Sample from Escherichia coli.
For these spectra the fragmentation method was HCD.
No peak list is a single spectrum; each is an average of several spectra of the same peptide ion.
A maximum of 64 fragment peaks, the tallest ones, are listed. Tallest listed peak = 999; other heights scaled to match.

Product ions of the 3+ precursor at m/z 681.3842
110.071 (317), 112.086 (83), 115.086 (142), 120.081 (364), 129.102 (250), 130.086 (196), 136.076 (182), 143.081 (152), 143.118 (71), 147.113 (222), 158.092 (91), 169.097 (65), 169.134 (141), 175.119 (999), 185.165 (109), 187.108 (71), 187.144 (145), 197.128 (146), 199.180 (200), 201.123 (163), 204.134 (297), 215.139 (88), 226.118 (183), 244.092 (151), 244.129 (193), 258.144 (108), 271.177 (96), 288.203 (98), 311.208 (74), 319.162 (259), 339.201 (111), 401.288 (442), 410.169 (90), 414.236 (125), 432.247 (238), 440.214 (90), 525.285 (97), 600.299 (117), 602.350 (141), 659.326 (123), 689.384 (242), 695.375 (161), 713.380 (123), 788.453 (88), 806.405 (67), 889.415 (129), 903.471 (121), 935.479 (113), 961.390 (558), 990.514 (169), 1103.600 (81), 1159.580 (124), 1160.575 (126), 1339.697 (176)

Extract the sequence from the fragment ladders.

In neutral form, the 3+ precursor at m/z 681.3842 has a mass of 2041.131 Da.

y series, C-terminal end first, starting from the mass of water plus a proton (19.018):
y1 147.113: +128.095 = K
y2 204.134: +57.021 = G
y3 319.162: +115.028 = D
y4 432.247: +113.085 = L/I
y6 602.350: +170.103 = perhaps A + V, or G + L/I (order unknown)
y7 689.384: +87.034 = S
y8 788.453: +99.069 = V
y9 903.471: +115.018 = D
y10 990.514: +87.043 = S
y11 1103.600: +113.086 = L/I
Subtracting the last y ion from MH+: 938.54 = an unread stretch

Beginning at a proton (1.007), read the b ions from the N-terminus:
b2 143.081: +142.074 = tentatively A + A
b3 244.129: +101.048 = T
b5 414.236: +170.107 = perhaps A + V, or G + L/I (order unknown)
b(n) 600.299: +186.063 = perhaps W, or A + D, or E + G (order unknown)
b(n) 713.380: +113.081 = L/I

b 713.380 plus y 1103.600 differs from the neutral mass plus two protons by 226.17 = tentatively L/I + L/I

Partial sequence: {142.074}T{170.107}{186.063}L{226.17}LSDVS{170.103}LDGK. L = Leu or Ile.

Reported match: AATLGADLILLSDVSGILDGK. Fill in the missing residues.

AA weighs 142.074, for the gap of 142.074.
LG weighs 170.106, for the gap of 170.107.
AD weighs 186.064, for the gap of 186.063.
IL weighs 226.168, for the gap of 226.17.
GI weighs 170.106, for the gap of 170.103.
Total: 2041.131 Da calculated, 2041.131 Da from the precursor.

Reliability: 99%
Peak identities: 147.113 [y1] | 204.134 [y2] | 319.162 [y3] | 432.247 [y4] | 602.350 [y6] | 689.384 [y7] | 788.453 [y8] | 903.471 [y9] | 990.514 [y10] | 1103.600 [y11] | 143.081 [b2] | 244.129 [b3] | 414.236 [b5] | 600.299 [b7] | 713.380 [b8] | 129.102 [y1-H2O] | 130.086 [y1-NH3] | 187.108 [y2-NH3] | 226.118 [b3-H2O] | 339.201 [b4-H2O] | 695.375 [b8-H2O] | 115.086 [a2] | 244.092 [internal GAD] | 258.144 [internal SGI]